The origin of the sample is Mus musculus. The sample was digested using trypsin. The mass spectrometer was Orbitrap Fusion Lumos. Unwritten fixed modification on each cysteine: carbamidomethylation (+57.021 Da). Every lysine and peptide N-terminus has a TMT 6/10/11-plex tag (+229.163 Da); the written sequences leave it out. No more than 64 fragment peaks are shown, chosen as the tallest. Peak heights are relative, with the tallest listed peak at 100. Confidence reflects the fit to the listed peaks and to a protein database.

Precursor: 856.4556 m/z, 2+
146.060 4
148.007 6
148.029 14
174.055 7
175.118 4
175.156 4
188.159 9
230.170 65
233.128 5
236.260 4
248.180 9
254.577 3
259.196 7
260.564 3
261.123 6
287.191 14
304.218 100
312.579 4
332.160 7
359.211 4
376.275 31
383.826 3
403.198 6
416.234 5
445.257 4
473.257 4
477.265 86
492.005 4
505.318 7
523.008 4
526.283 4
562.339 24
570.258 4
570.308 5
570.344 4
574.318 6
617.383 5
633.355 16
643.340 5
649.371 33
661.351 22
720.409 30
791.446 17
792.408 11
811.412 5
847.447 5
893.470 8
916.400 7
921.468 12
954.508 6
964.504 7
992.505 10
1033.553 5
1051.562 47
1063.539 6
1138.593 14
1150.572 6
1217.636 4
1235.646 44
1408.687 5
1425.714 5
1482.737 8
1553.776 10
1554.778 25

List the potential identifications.
GW[Trp->Kynurenin]PSPYAASGEK
P(correct): 0.90

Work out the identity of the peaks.
230.170 (cleaved tag) | 233.128 (int(PY-28)) | 259.196 (a1) | 261.123 (int(PY)) | 287.191 (b1) | 332.160 (int(PYA)) | 376.275 (y1) | 403.198 (int(PYAA)) | 477.265 (b2) | 505.318 (y2) | 526.283 (y8^2) | 562.339 (y3) | 574.318 (b3) | 633.355 (a4) | 643.340 (b4-18) | 649.371 (y4) | 661.351 (b4) | 720.409 (y5) | 791.446 (y6) | 847.447 (precursor-18^2) | 893.470 (a6) | 921.468 (b6) | 954.508 (y7) | 964.504 (a7) | 992.505 (b7) | 1033.553 (y8-18) | 1051.562 (y8) | 1063.539 (b8) | 1138.593 (y9) | 1150.572 (b9) | 1217.636 (y10-18) | 1235.646 (y10) | 1408.687 (y11-17) | 1425.714 (y11)

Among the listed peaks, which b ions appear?
b1, b2, b3, b4, b6, b7, b8 and b9.

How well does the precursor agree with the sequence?
The m/z calculates to 856.4564, so the error is -1.0 ppm.